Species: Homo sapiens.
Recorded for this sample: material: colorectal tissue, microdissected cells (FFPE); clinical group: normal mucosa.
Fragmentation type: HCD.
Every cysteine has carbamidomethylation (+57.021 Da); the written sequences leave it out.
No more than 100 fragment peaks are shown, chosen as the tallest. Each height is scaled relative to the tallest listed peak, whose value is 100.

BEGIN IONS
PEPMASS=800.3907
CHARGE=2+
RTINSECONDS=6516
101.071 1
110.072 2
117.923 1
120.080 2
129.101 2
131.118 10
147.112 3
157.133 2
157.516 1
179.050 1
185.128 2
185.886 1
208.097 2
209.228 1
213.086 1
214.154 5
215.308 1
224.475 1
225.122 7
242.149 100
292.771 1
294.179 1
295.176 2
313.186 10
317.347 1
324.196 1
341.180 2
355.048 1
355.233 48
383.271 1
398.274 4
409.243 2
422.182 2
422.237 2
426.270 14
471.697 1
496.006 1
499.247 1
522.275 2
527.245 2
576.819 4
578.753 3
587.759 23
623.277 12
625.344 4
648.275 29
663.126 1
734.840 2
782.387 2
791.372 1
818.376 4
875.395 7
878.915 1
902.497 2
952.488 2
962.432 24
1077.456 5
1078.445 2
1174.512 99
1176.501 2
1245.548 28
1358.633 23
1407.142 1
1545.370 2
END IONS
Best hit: IQIAPDSGGLPERSC
Confidence: confident
Calculated monoisotopic mass: 1598.7723 Da; Precursor error: -3.4 ppm; Share of listed intensity explained: 87%; Protein: Far upstream element-binding protein 1 (FUBP1, Q96AE4); Protein positions: 134-148; Protein's organism: Homo sapiens
Ion assignments: 179.050 y1; 422.182 y3; 648.275 y5; 818.376 y7; 875.395 y8; 962.432 y9; 1077.456 y10; 1174.512 y11; 587.759 y11^2; 1245.548 y12; 623.277 y12^2; 1358.633 y13; 242.149 b2; 355.233 b3; 426.270 b4; 578.753 y11-18^2; 734.840 y14-18^2; 225.122 b2-17; 409.243 b4-17; 214.154 a2; 398.274 a4; 157.133 internal IA-28; 185.128 internal IA; 213.086 internal PD; 313.186 internal QIA; 527.245 internal PDSGGL; 101.071 imm(Q)